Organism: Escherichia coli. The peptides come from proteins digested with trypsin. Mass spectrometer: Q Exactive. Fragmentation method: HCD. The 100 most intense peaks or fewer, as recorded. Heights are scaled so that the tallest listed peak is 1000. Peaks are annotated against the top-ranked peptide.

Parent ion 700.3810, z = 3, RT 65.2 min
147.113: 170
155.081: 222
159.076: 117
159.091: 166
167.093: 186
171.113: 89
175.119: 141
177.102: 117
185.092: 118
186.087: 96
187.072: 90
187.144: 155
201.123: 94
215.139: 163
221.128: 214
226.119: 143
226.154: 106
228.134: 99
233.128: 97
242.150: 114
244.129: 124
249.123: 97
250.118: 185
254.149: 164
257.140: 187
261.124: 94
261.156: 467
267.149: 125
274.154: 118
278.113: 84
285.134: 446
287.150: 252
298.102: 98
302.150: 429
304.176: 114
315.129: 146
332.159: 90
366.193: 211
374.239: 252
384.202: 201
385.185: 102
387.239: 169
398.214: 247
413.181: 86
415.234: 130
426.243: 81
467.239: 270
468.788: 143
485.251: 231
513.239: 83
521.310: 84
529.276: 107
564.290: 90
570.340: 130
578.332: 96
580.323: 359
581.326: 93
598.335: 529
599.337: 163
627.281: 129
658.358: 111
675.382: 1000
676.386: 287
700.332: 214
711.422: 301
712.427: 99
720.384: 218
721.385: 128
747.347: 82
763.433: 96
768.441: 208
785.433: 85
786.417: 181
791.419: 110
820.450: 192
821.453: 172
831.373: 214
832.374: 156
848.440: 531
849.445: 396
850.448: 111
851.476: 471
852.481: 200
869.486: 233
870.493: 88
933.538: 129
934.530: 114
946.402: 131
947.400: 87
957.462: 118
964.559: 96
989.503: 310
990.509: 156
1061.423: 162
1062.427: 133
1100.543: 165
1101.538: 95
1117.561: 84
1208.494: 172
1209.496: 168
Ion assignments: {"147.113": "y1 +K", "261.156": "y2 +N", "374.239": "y3 +I", "521.310": "y4 +F", "578.332": "y5 +G", "675.382": "y6 +P", "989.503": "y9 +GEQ", "1117.561": "y10 +Q", "285.134": "b2 +HF", "384.202": "b3 +V", "485.251": "b4 +T", "598.335": "b5 +I", "711.422": "b6 +L", "768.441": "b7 +G", "869.486": "b8 +T", "244.129": "y2-NH3", "658.358": "y6-NH3", "786.417": "y7-NH3", "1100.543": "y10-NH3", "366.193": "b3-H2O", "467.239": "b4-H2O", "580.323": "b5-H2O", "851.476": "b8-H2O", "426.243": "b8-H2O^2+", "964.559": "b9-H2O", "257.140": "a2", "570.340": "a5", "155.081": "int(PG)", "159.076": "int(GT)", "171.113": "int(LG)", "186.087": "int(QG)", "187.072": "int(GE)", "187.144": "int(TI-CO)", "201.123": "int(VT)", "215.139": "int(TI)", "226.119": "int(QP)", "228.134": "int(IN)", "242.150": "int(IQ)", "302.150": "int(PGF)", "315.129": "int(QGE)", "415.234": "int(PGFI)", "529.276": "int(PGFIN)", "581.326": "b5-H2O iso1", "599.337": "b5 iso1", "676.386": "y6 iso1", "712.427": "b6 iso1", "852.481": "b8-H2O iso1", "870.493": "b8 iso1", "990.509": "y9 iso1", "1101.538": "y10-NH3 iso1"}
Match: HFVTILGTIQGEQPGFINK (99%)
Modified residues: none
Calculated mass: 2098.1211 Da
Explained intensity: 58%
Bonds covered: 15 of 18
Neutral mass: 2098.121 Da
Residues the ladder does not order: H1-F2, G11-Q13